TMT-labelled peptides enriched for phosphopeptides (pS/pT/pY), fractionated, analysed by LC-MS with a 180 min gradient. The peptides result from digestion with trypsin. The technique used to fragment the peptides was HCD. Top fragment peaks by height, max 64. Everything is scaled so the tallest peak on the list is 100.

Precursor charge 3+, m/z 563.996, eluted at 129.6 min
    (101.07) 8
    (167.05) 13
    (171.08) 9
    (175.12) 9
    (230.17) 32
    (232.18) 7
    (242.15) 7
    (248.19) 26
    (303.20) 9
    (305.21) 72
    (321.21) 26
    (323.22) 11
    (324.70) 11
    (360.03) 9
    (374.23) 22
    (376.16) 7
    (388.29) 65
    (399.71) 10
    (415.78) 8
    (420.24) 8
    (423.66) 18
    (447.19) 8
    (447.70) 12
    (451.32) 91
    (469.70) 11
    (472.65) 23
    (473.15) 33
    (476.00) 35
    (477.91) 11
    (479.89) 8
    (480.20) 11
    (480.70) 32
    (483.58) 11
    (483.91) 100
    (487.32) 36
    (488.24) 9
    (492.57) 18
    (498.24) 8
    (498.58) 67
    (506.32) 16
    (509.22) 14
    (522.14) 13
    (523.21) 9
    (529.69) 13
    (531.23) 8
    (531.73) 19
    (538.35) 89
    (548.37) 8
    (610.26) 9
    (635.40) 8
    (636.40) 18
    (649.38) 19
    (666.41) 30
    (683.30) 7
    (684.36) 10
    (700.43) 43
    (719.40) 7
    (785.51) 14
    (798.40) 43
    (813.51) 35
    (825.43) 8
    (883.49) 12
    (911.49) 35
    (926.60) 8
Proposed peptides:
#1 [TMTpro]-S[Phospho]IVGGLLQSK[TMTpro]: 95%
Formula: C60[13C]14H131N14[15N]4O23P; Cleavages seen: 6 of 9; Measured neutral mass: 1688.966 Da
Labelled peaks:
    (101.07) 8 <Imm-Q>
    (167.05) 13 <?>
    (171.08) 9 <?>
    (175.12) 9 <?>
    (230.17) 32 <?>
    (232.18) 7 <?>
    (242.15) 7 <?>
    (248.19) 26 <?>
    (303.20) 9 <?>
    (305.21) 72 <cleaved tag>
    (321.21) 26 <?>
    (323.22) 11 <?>
    (324.70) 11 <y3-H2O++>
    (360.03) 9 <?>
    (374.23) 22 <?>
    (376.16) 7 <?>
    (388.29) 65 <?>
    (399.71) 10 <?>
    (415.78) 8 <?>
    (420.24) 8 <?>
    (423.66) 18 <?>
    (447.19) 8 <?>
    (447.70) 12 <?>
    (451.32) 91 <y1+>
    (469.70) 11 <?>
    (472.65) 23 <?>
    (473.15) 33 <?>
    (476.00) 35 <?>
    (477.91) 11 <?>
    (479.89) 8 <?>
    (480.20) 11 <?>
    (480.70) 32 <?>
    (483.58) 11 <?>
    (483.91) 100 <?>
    (487.32) 36 <b2-H3PO4+>
    (488.24) 9 <?>
    (492.57) 18 <?>
    (498.24) 8 <?>
    (498.58) 67 <?>
    (506.32) 16 <?>
    (509.22) 14 <?>
    (522.14) 13 <?>
    (523.21) 9 <?>
    (529.69) 13 <?>
    (531.23) 8 <?>
    (531.73) 19 <?>
    (538.35) 89 <y2+>
    (548.37) 8 <?>
    (610.26) 9 <?>
    (635.40) 8 <?>
    (636.40) 18 <?>
    (649.38) 19 <y3-NH3+>
    (666.41) 30 <y3+>
    (683.30) 7 <?>
    (684.36) 10 <b3+>
    (700.43) 43 <b5-H3PO4+>
    (719.40) 7 <?>
    (785.51) 14 <?>
    (798.40) 43 <b5+>
    (813.51) 35 <b6-H3PO4+>
    (825.43) 8 <?>
    (883.49) 12 <a6+>
    (911.49) 35 <b6+>
    (926.60) 8 <b7-H3PO4+>